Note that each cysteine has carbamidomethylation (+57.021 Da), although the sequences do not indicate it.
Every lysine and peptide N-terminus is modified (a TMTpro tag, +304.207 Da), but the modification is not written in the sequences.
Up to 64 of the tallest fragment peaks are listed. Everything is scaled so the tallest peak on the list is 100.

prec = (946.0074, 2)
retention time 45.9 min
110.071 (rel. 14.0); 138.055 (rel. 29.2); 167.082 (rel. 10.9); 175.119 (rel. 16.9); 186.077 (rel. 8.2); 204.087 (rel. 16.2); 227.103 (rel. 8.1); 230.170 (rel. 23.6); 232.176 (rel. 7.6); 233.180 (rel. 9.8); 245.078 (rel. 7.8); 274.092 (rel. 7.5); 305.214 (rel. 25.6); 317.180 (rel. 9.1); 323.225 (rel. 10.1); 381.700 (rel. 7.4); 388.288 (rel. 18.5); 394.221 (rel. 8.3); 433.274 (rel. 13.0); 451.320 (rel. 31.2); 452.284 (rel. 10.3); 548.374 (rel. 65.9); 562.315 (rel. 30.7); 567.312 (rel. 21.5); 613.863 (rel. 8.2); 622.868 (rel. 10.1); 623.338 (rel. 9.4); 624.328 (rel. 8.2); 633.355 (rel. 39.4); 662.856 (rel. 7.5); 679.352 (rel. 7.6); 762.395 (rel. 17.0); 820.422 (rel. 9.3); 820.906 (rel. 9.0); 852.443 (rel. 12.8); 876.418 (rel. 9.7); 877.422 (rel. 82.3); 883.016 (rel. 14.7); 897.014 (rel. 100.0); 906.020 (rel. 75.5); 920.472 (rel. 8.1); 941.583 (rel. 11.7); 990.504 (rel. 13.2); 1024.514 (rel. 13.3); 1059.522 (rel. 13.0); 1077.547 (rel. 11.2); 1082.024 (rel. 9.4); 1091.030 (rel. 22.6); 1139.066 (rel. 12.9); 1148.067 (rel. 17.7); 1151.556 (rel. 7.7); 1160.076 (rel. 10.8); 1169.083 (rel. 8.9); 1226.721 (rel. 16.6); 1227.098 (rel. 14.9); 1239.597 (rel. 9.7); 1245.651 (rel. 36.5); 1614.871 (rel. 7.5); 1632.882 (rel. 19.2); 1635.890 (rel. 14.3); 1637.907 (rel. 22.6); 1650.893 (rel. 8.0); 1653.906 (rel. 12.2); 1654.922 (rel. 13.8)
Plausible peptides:
1. FDGVEGPRT(ph)PK | 0.99
Modified residues: phosphorylation on T9
Elemental formula: C69[13C]14H134N17[15N]4O26P
Calculated monoisotopic mass: 1889.9898 Da
Precursor mass error: +5.5 ppm
Matched intensity: 31%
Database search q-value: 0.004
Source protein: La-related protein 1 (LARP1, Q6PKG0)
Organism: Homo sapiens
Measured neutral mass: 1890.000 Da
Order not shown by the fragments: V4-E5, G6-T9
Ion assignments: {"tag ion": 305.21, "y1": 451.32, "b1": 452.28, "y2": 548.37, "b2": 567.31, "y9-H3PO4(2+)": 613.86, "b9-H3PO4(2+)": 623.34, "b3": 624.33, "y9(2+)": 662.86, "b5": 852.44, "parent-H3PO4(2+)": 897.01, "y6-H3PO4": 941.58, "y9-H3PO4": 1226.72, "b9-H3PO4": 1245.65}

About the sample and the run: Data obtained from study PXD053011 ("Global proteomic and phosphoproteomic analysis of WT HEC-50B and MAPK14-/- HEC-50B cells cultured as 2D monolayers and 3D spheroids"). Origin (species): Homo sapiens. The sample: strain: HEC-50B; material: cells; time: 12 days culture; extract: phosphopeptides (Fe-NTA enrichment); mixed conditions: wild type and MAPK14 knockout, 2D monolayer and 3D spheroid; fraction: 4. Digestion was done with trypsin. Fragmentation was carried out by HCD, with Orbitrap Exploris 480 as the instrument.